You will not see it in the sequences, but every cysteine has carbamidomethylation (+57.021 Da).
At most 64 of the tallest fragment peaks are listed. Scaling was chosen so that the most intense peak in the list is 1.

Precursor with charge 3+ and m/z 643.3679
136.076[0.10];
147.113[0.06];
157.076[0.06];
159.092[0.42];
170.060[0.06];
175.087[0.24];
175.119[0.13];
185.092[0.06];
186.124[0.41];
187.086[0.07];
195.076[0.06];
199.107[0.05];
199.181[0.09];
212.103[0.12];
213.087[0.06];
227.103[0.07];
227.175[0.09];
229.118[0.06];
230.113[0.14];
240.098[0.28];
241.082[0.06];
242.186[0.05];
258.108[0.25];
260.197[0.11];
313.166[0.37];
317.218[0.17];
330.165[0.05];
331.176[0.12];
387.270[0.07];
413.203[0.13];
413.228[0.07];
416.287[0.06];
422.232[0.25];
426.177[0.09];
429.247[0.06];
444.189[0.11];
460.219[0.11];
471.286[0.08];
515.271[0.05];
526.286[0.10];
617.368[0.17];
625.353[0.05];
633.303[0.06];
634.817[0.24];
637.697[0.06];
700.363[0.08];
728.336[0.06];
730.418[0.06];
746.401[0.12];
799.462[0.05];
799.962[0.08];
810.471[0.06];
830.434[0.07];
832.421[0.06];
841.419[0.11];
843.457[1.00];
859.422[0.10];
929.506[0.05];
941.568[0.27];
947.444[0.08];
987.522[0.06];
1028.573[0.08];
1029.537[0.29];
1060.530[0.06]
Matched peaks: 260.197 = y_2, 317.218 = y_3, 416.287 = y_4, 941.568 = y_9, 471.286 = y_9²⁺, 799.462 = y_16²⁺, 331.176 = b_2, 460.219 = b_3, 987.522 = b_9, 700.363 = b_13²⁺, 242.186 = y_2-H2O, 313.166 = b_2-H2O, 728.336 = b_7-H2O, 841.419 = b_8-H2O, 175.087 = a_1, 212.103 = GAT-H2O internal, 230.113 = GAT internal, 413.203 = PSID internal, 526.286 = PSIDL internal, 625.353 = PSIDLV internal, 159.092 = imm W, 799.962 = y_16²⁺ isotope
Peptide call: W[Oxidation]KEGGATLKPSIDLVGKI
Conf.: possible, 40%
Precursor neutral mass: 1927.082 Da

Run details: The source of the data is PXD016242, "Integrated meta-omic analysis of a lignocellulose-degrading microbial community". Conditions of this sample: organism: SEM1b microbial consortium (Ruminiclostridium thermocellum, Coprothermobacter proteolyticus, Methanothermobacter thermautotrophicus and others); material: cells from culture; medium: spruce cellulose medium; time: 13 h. Digestion of the proteins employed trypsin. The spectra come from Q Exactive, and fragmentation was by HCD.